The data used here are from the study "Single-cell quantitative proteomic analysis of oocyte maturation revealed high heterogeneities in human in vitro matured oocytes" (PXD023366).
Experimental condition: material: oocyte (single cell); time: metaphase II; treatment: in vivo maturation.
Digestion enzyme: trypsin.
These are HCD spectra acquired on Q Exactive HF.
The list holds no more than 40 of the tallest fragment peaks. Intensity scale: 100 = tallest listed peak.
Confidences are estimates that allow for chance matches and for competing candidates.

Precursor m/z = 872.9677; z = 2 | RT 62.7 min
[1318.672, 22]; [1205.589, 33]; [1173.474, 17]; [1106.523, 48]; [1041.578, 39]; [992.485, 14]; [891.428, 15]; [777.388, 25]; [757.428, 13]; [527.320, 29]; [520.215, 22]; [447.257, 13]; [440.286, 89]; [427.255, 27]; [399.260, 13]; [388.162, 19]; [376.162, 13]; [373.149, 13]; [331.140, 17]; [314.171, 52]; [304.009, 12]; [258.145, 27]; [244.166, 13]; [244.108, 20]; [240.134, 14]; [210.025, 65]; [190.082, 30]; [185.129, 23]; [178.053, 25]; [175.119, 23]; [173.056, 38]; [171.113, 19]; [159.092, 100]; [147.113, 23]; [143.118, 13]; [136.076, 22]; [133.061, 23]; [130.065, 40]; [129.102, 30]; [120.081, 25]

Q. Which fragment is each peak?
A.
Imm-W	159.09
y1	175.12
b2	185.13
b3	314.17
a4	399.26
b4	427.26
int(ILVN)	440.29
y7	891.43
y8	992.49
y9	1106.52
y10	1205.59
y11	1318.67

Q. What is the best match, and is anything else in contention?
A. {"LAEILVNTSSENWIR": 0.99}

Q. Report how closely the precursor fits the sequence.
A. Taking 872.9651 as the calculated m/z, the error equals +3.0 ppm.

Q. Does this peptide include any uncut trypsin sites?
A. Missed cleavages: none.

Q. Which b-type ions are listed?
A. b2, b3 and b4.

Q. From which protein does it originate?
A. NACHT, LRR and PYD domains-containing protein 7 (NLRP7, Q8WX94), residues 54 to 68.